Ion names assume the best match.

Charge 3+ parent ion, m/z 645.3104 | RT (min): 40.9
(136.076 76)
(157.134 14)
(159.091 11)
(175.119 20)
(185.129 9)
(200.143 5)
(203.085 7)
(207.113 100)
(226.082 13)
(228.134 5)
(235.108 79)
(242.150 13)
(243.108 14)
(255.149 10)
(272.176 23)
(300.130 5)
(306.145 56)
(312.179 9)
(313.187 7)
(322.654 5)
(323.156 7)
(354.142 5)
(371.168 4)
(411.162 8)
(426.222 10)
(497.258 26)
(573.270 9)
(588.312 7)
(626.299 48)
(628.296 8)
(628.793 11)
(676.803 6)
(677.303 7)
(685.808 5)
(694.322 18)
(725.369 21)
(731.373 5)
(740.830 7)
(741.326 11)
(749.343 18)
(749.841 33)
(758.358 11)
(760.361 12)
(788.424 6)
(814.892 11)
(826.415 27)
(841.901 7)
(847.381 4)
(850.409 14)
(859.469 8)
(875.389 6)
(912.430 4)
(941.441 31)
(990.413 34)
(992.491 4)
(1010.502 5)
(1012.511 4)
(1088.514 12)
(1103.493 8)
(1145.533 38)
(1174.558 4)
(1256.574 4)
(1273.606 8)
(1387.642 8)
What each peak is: {"175.12": "y(1) +R", "312.18": "y(2) +H", "426.22": "y(3) +N", "497.26": "y(4) +A", "626.30": "y(5) +E", "725.37": "y(6) +V", "826.42": "y(7) +T", "941.44": "y(8) +D", "1088.51": "y(9) +F", "1145.53": "y(10) +G", "573.27": "y(10)^2", "1273.61": "y(11) +Q", "1387.64": "y(12) +N", "694.32": "y(12)^2", "758.36": "y(13)^2 +Q", "814.89": "y(14)^2 +L", "850.41": "y(15)^2 +A", "235.11": "b(2) +AY", "306.15": "b(3) +A", "1256.57": "y(11)-NH3", "628.30": "y(11)-H2O^2", "628.79": "y(11)-NH3^2", "685.81": "y(12)-NH3^2", "749.34": "y(13)-H2O^2", "749.84": "y(13)-NH3^2", "841.90": "y(15)-NH3^2", "207.11": "a(2)", "157.13": "int(AL-CO)", "185.13": "int(AL)", "242.15": "int(LQ)", "243.11": "int(QN)", "300.13": "int(NQG)", "313.19": "int(ALQ)", "371.17": "int(QNQ)", "136.08": "imm(Y)"}
ID: AYALQNQGFDTVEANHR, secure, 99%
Modified residues: none | Chemical formula: C83H124N26O28 | Calculated mass: 1932.9078 Da | From protein: GTP cyclohydrolase-2 (ribA, A1B4M1) | Position in protein: 263-279 | Order not fixed by the main ion series: A1-Y2

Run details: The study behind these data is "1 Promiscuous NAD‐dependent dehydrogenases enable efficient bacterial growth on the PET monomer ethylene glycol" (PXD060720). The sample analysed here came from Paracoccus denitrificans SD1. Conditions of this sample: material: cells. The digestion used trypsin. Instrument = Orbitrap Exploris 480; fragmentation = HCD.